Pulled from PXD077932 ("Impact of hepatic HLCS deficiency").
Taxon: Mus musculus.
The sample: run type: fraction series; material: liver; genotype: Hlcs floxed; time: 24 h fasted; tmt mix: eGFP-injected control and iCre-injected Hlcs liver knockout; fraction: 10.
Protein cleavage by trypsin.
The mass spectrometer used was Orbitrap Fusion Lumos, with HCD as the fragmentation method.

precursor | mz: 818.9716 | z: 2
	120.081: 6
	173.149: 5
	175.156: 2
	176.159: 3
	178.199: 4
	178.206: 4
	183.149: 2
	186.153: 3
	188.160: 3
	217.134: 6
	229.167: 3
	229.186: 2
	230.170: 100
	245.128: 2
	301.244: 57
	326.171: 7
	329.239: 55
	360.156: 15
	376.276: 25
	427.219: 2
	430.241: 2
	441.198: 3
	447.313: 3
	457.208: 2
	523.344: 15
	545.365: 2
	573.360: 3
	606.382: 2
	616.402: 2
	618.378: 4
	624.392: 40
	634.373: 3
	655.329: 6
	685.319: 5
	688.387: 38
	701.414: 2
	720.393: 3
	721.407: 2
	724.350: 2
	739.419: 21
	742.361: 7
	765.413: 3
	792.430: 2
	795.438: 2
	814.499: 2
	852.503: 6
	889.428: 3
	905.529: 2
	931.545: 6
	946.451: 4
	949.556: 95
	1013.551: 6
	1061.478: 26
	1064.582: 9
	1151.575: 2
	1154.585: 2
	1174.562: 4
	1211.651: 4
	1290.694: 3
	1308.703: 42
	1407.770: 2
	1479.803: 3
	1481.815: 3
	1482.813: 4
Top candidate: [TMT6plex]-VPFDPLDTFK[TMT6plex], probability 99%
PTMs: a TMT 6/10/11-plex tag on the N-terminus and a TMT 6/10/11-plex tag on K10; Chemical formula: C73[13C]8H123N13[15N]2O20; Precursor error: +0.5 ppm; Share of listed intensity explained: 82%; Bond coverage: 9 of 9; Protein match: Serine protease inhibitor A3N (Serpina3n, Q91WP6); Observed mass: 1635.929 Da; Stretches of unproven order: none
Peak identities: intact tag 230.170; y6 949.556; a1 301.244; b1 329.239; y9 1308.703; y3 624.392; b4 688.387; y1 376.276; y4 739.419; internal PFD 360.156; y2 523.344; y7 1064.582; internal DPL 326.171; y6-H2O 931.545; Imm-F 120.081; internal PF-CO 217.134; y5 852.503; b7 1013.551; internal PFDPLD 685.319; y8 1211.651; y9-H2O 1290.694; b3 573.360; internal DPLD 441.198; internal PF 245.128; a3 545.365; internal PFDP 457.208; y3-H2O 606.382; internal PLDT 427.219; y4-H2O 721.407
Apparently also in the isolation window: [TMT6plex]-YFDSFGDLSSASAIM[Oxidation]GNAK[TMT6plex], 3+, precursor 819.08. Ions: y2 447.313; y4 618.378; b3 655.329; b4 742.361; y5 765.413; b5 889.428; b6 946.451; b7 1061.478; b8 1174.562